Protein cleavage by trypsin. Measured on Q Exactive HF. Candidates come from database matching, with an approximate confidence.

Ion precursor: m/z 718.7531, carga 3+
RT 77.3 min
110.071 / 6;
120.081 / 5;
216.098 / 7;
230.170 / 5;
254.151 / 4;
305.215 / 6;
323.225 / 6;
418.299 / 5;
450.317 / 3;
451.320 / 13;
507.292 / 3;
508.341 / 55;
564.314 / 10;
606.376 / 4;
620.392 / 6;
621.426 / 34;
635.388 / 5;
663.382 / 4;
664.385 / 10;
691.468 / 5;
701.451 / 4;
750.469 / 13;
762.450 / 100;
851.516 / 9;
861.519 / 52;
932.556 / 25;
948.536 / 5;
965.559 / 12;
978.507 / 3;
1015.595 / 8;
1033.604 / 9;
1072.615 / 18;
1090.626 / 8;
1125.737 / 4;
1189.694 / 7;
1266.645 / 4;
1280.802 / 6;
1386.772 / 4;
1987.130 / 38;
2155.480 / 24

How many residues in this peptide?
16 amino acid residues.

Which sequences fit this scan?
[TMTpro]-AMGVVVATGVNTEIGK[TMTpro] [very high]

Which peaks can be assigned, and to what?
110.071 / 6 ?;
120.081 / 5 ?;
216.098 / 7 internal NT;
230.170 / 5 ?;
254.151 / 4 ?;
305.215 / 6 tag ion;
323.225 / 6 ?;
418.299 / 5 ?;
450.317 / 3 ?;
451.320 / 13 y1+;
507.292 / 3 b2+;
508.341 / 55 y2+;
564.314 / 10 b3+;
606.376 / 4 ?;
620.392 / 6 ?;
621.426 / 34 y3+;
635.388 / 5 a4+;
663.382 / 4 b4+;
664.385 / 10 ?;
691.468 / 5 ?;
701.451 / 4 ?;
750.469 / 13 y4+;
762.450 / 100 b5+;
851.516 / 9 y5+;
861.519 / 52 b6+;
932.556 / 25 b7+;
948.536 / 5 y6-NH3+;
965.559 / 12 y6+;
978.507 / 3 ?;
1015.595 / 8 b8-H2O+;
1033.604 / 9 b8+;
1072.615 / 18 b9-H2O+;
1090.626 / 8 b9+;
1125.737 / 4 ?;
1189.694 / 7 b10+;
1266.645 / 4 ?;
1280.802 / 6 ?;
1386.772 / 4 b12-H2O+;
1987.130 / 38 ?;
2155.480 / 24 ?

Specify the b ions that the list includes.
b2, b3, b4, b5, b6, b7, b8, b9 and b10.

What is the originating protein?
Sarcoplasmic/endoplasmic reticulum calcium ATPase 2 (Atp2a2, P11507), residues 219 to 234 (other genes whose proteins hold it: 1).

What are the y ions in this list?
y1, y2, y3, y4, y5 and y6.

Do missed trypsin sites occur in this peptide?
No site was missed.